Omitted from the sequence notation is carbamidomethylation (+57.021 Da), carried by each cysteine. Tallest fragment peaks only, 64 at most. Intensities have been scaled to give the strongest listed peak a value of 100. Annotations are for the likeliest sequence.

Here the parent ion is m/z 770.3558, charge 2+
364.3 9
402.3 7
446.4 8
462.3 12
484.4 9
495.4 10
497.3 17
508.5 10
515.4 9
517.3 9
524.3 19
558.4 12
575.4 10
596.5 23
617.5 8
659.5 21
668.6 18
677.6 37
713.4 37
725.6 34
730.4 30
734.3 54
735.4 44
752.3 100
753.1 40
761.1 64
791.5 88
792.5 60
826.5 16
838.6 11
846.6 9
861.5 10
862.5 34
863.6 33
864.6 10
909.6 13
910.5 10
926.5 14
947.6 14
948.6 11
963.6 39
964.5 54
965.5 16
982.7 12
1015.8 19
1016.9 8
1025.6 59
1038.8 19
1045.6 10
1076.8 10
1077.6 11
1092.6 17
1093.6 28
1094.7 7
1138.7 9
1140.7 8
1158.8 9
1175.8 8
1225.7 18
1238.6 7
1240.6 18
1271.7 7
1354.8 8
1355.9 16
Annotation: y(4)+ (517.3), y(8)+ (1025.6), y(9)+ (1138.7), y(10)+ (1225.7), y(11)++ (677.6), b(4)+ (402.3), b(5)+ (515.4), b(11)+ (1238.6), b(5)-H2O+ (497.3), prec-H2O++ (761.1)
Call: DAQSIDETYNTFK[+8.0142] [0.75]

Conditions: Biological source: Staphylococcus aureus subsp. aureus str. Newman. Conditions of this sample: strain: Newman; material: cells; medium: chemically defined medium without methionine; treatment: methionine addition after methionine deprivation; dose: 10 mM methionine. The protease used was trypsin. Low-resolution MS/MS; allow 0.5 m/z on fragment masses.